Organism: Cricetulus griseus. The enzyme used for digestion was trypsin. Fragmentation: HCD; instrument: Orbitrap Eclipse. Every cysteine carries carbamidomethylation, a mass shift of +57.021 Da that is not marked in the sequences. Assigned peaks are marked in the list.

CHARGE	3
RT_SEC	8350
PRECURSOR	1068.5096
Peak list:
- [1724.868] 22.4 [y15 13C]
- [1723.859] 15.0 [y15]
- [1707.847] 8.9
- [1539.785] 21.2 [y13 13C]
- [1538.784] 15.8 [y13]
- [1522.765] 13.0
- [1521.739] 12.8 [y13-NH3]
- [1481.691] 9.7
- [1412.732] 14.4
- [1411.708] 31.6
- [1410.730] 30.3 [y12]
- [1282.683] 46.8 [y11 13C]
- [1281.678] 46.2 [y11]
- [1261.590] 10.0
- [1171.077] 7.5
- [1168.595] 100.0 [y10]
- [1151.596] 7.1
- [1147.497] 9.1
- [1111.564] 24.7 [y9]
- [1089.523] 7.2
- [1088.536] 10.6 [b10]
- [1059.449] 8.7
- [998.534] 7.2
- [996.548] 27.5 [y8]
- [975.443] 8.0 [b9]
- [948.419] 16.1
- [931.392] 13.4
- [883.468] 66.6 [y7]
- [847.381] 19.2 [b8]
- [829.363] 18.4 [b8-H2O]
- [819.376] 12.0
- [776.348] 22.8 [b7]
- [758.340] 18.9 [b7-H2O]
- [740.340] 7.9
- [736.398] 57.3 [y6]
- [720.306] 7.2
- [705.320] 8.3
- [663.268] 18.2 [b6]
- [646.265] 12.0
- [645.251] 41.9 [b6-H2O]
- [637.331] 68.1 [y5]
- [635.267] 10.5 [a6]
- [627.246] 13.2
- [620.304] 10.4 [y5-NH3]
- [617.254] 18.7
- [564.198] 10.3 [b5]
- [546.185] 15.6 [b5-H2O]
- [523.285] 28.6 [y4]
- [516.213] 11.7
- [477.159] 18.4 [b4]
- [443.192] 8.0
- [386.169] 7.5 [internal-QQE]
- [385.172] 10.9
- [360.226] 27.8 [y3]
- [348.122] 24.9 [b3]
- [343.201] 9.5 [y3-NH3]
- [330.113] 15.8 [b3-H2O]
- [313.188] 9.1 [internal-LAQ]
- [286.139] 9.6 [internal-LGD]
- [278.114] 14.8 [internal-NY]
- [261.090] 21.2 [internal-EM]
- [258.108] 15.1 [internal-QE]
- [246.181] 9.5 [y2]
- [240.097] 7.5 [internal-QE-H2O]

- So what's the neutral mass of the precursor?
  3202.507 Da, obtained as 3 × (m/z − 1.00728).

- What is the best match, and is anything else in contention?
  SEMESVLAQLDNYGQQELGDLFVNYNVK
Confidence: 0.99
Other contenders: none in contention

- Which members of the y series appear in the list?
  y2, y3, y4, y5, y6, y7, y8, y9, y10, y11, y12, y13 and y15.

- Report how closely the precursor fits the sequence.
  Theory gives m/z 1068.5116; the error is then -1.8 ppm.

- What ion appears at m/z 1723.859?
  At m/z 1723.859 the ion is y15, which denotes the last 15 residues (GQQELGDLFVNYNVK), charge 1+.